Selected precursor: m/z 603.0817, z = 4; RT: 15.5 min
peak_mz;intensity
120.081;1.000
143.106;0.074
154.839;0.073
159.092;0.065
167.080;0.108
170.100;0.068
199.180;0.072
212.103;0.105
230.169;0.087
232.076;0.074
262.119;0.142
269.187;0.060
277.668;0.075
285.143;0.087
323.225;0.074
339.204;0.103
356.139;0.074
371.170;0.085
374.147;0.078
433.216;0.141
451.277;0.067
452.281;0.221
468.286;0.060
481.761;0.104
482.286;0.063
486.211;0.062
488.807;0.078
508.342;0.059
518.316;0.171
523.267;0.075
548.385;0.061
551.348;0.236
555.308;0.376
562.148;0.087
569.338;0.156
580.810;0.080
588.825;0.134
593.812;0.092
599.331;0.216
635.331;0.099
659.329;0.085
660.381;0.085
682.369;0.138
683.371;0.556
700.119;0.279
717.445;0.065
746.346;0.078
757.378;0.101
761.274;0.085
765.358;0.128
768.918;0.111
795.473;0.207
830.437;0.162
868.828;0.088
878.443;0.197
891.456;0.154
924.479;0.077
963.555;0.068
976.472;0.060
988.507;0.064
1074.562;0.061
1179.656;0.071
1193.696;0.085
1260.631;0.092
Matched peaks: y4+ 518.316; y7+ 891.456; b1+ 452.281; b2+ 551.348; b4+ 795.473; b6+ 963.555; int(PAVA) 339.204; int(C[Carbamidomethyl]NV) 374.147; Imm-F 120.081
Peptide matches:
  [TMTpro]-FVPFPAVASANIC[Carbamidomethyl]NVVLMR (90%)
Bonds covered: 6 of 18
Protein match: Sideroflexin-5 (SFXN5, Q8TD22)
Residues: 202-220
Species: Homo sapiens
Order not fixed by the main ion series: P3-F4, P5-A6, V7-I12, C13-V15, V16-R19

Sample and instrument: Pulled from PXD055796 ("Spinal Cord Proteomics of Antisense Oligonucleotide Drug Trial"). In terms of species, the sample is from Homo sapiens. The sample: run type: fraction series; material: spinal cord tissue; extract: high-pH reversed-phase peptide fraction; fraction: 54. For digestion, trypsin was used. Fragmentation was carried out by HCD, with Orbitrap Astral as the instrument.